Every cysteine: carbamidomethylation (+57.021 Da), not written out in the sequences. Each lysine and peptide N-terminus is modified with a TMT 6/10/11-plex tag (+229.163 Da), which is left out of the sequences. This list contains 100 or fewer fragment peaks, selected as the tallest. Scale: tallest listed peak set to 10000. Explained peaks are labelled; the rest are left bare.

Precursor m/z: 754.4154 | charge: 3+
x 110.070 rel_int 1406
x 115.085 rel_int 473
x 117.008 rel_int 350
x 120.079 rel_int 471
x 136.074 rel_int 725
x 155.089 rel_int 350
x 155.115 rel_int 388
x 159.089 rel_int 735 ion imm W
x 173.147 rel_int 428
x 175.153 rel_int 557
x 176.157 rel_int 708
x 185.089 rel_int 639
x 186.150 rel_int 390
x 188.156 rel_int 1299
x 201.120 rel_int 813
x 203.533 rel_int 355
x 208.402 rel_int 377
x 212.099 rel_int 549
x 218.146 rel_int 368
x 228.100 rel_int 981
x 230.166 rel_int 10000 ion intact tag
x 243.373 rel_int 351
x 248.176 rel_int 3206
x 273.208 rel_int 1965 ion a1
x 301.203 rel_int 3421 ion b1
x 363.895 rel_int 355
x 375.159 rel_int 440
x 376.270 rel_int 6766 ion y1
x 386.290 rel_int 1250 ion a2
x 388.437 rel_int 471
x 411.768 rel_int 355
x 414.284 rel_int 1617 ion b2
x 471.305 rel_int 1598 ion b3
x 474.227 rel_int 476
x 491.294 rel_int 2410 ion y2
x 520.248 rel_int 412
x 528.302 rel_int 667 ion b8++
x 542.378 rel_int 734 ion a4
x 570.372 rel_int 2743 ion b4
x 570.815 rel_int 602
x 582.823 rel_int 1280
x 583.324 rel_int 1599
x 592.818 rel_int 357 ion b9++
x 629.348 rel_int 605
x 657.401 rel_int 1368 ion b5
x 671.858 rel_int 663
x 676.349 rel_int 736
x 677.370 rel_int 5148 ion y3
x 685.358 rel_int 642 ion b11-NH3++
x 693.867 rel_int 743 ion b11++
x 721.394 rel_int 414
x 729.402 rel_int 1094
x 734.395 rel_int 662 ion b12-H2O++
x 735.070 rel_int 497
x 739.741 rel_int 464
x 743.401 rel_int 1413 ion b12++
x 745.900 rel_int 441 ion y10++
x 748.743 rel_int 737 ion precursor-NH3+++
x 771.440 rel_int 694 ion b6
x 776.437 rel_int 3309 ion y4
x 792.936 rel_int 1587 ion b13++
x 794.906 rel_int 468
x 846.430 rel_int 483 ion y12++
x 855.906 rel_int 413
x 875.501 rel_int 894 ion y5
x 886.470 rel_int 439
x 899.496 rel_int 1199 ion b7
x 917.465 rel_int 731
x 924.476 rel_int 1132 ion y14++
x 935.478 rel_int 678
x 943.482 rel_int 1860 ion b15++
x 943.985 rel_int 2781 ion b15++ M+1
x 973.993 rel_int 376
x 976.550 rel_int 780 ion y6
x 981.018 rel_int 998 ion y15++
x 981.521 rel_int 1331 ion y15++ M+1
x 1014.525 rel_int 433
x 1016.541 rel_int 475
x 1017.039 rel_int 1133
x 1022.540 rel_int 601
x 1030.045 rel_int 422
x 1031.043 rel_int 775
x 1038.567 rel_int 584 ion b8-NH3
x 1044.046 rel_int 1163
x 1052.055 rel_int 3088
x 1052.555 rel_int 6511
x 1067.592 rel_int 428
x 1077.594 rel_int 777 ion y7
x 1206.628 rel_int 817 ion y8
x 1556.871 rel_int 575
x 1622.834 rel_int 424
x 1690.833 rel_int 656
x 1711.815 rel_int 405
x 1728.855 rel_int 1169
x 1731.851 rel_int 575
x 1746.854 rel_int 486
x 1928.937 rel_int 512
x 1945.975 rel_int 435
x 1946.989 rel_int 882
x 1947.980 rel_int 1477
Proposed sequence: AIGVSNQRETTVVWDK
Probability correct: 0.99
PTMs: only the fixed ones | Error: -14.9 ppm | Bonds covered: 15 of 15 | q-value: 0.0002

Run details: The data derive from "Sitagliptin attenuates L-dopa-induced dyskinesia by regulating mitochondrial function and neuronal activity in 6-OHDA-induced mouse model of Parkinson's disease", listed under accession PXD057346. Sample origin: Mus musculus. Digestion protease: trypsin. Note that the data were acquired on Orbitrap Exploris 240 with HCD fragmentation.